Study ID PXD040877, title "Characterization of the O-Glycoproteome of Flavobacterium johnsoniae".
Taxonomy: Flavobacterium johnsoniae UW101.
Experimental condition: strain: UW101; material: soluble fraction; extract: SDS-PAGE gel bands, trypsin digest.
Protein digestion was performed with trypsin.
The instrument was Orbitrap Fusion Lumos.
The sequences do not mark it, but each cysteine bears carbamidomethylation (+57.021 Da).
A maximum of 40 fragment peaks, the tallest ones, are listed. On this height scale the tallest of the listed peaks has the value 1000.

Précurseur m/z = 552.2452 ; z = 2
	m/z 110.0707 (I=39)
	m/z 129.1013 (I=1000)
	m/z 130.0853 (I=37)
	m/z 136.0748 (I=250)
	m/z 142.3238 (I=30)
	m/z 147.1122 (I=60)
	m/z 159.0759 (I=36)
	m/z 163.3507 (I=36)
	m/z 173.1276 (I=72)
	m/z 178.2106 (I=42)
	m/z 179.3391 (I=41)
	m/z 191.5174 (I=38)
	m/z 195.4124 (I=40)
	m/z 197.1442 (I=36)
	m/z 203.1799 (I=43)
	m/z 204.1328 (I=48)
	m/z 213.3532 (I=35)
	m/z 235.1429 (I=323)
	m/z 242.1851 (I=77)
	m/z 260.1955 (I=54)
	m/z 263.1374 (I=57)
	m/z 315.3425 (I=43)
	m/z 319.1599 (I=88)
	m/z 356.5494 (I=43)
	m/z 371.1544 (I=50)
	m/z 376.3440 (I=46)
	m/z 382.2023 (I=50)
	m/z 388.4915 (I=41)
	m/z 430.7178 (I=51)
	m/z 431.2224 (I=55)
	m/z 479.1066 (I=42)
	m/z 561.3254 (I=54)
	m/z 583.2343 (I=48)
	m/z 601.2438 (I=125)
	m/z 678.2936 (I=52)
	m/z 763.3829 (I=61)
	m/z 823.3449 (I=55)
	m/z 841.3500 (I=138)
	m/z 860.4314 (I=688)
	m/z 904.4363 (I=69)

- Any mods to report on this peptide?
  Yes, specifically deamidation on N7.

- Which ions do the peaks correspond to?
  y1 +K: 147.1122
y2 +G: 204.1328
y3 +N[Deamidated]: 319.1599
y6 +ETE: 678.2936
y7 +Y: 841.3500
b2 +YV: 263.1374
y1-H2O: 129.1013
y1-NH3: 130.0853
y7-H2O: 823.3449
a2: 235.1429
imm. Y: 136.0748

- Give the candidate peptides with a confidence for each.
  YVYETEN[Deamidated]GK
Match confidence: high, 99%

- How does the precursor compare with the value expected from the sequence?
  The calculated m/z comes out at 552.2482, for an error of -5.5 ppm.

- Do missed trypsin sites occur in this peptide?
  Missed cleavages: none.

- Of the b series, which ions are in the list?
  b2.